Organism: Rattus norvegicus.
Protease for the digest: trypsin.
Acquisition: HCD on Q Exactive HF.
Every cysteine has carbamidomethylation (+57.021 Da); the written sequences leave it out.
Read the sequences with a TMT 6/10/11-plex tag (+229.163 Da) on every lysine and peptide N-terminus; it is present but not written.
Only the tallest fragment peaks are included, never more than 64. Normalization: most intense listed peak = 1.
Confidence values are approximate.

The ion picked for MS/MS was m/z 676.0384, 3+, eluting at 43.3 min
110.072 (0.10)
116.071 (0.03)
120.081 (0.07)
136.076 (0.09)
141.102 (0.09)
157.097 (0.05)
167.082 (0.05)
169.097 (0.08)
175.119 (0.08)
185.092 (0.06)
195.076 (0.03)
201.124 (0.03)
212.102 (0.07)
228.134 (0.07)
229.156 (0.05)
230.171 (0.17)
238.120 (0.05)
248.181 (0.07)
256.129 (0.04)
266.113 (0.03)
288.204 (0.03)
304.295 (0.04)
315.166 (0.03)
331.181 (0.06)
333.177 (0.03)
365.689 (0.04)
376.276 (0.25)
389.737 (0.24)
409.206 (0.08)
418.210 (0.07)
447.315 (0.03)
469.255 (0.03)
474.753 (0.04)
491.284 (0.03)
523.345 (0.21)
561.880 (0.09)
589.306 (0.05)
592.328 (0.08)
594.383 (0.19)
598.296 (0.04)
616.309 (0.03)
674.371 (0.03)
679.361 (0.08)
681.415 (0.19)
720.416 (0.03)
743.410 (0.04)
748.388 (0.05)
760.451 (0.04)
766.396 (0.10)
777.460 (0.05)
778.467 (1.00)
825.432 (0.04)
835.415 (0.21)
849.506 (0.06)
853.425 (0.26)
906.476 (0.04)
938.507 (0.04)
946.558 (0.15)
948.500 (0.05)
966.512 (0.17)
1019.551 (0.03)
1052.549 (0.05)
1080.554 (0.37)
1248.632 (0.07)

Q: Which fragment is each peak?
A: 376.276 = y1 | 523.345 = y2 | 594.383 = y3 | 681.415 = y4 | 778.467 = y5 | 389.737 = y5 2+ | 849.506 = y6 | 946.558 = y7 | 491.284 = b3 | 592.328 = b4 | 679.361 = b5 | 766.396 = b6 | 853.425 = b7 | 966.512 = b8 | 1080.554 = b9 | 760.451 = y5-H2O | 748.388 = b6-H2O | 835.415 = b7-H2O | 948.500 = b8-H2O | 825.432 = a7 | 141.102 = int PA-CO | 157.097 = int PS-CO | 167.082 = int PS-H2O | 169.097 = int PA | 185.092 = int PS | 201.124 = int SL | 212.102 = int NP | 228.134 = int LN | 238.120 = int APS-H2O | 256.129 = int APS | 315.166 = int SLN | 120.081 = F immonium | 230.171 = whole tag

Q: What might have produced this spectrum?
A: GFGTSSSLNPAPSAFK (prob. 99%)

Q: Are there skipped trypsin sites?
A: Missed sites: 0.

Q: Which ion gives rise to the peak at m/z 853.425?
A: Peak m/z 853.425 -> b7: the first 7 residues (GFGTSSS), charge 1+.

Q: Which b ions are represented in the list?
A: b3, b4, b5, b6, b7, b8 and b9.

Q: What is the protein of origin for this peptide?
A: Nuclear pore complex protein Nup153 (Nup153, P49791), residues 882 to 897.